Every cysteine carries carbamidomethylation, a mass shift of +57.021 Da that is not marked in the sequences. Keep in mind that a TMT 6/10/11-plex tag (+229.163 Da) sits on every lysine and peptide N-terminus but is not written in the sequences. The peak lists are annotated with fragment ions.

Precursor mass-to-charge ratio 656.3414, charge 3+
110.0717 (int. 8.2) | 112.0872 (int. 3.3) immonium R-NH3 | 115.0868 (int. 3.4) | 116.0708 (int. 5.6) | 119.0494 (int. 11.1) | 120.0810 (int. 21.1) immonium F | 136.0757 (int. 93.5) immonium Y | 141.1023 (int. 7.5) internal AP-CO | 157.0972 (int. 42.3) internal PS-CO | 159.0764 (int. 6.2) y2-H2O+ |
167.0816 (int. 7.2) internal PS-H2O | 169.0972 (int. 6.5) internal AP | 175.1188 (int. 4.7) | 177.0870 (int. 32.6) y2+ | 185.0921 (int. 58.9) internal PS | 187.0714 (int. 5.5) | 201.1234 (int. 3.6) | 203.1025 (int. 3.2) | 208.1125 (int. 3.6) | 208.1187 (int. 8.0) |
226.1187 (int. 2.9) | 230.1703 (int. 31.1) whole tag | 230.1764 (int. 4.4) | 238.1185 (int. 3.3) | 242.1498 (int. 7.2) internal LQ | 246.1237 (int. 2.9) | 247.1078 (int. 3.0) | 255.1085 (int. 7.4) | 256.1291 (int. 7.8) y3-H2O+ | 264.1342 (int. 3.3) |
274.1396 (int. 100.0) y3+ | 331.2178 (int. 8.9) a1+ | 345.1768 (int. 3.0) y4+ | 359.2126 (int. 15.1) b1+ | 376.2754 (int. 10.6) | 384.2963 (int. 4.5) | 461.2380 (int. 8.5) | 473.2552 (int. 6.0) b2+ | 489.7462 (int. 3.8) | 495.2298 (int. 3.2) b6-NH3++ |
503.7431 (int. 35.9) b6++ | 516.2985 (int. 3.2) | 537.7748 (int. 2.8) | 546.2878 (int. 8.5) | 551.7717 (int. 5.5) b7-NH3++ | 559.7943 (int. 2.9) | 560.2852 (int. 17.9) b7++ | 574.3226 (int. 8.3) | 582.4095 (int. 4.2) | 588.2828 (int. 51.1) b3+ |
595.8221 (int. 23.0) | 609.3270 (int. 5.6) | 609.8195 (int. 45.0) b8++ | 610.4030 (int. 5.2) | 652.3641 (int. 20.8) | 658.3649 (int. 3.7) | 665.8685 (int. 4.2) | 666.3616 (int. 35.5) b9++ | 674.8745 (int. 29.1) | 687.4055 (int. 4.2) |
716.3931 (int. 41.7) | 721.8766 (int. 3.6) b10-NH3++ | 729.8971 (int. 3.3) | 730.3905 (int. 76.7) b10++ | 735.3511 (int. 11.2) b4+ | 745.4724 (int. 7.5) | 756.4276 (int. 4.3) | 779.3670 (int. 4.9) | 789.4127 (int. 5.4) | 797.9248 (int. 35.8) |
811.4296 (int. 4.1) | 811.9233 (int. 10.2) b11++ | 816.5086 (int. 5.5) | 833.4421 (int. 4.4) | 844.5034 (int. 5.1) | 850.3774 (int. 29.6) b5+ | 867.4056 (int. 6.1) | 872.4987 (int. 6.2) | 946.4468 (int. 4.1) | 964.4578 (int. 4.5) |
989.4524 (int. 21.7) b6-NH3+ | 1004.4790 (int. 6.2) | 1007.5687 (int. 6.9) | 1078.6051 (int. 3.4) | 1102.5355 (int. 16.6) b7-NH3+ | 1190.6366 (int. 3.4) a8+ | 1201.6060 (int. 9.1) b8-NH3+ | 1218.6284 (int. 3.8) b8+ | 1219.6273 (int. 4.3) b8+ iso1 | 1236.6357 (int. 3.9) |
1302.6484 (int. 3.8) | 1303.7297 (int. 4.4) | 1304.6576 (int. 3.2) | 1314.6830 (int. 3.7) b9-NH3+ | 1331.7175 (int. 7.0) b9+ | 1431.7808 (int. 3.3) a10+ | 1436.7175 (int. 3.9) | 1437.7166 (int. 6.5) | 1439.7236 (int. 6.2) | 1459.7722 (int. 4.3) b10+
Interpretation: ENDFDRLVLQYAPSA - near certain, 99%
Calculated monoisotopic mass: 1965.9999 Da | Error: +1.3 ppm | Intensity explained: 67% | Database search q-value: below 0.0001 | Organism: Homo sapiens | Residues whose order the peaks leave open: S14-A15

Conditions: The sample was sourced from Homo sapiens. Conditions of this sample: run type: fraction series; material: cells; fraction: 3. Protein cleavage by trypsin. Measured on Q Exactive HF (HCD).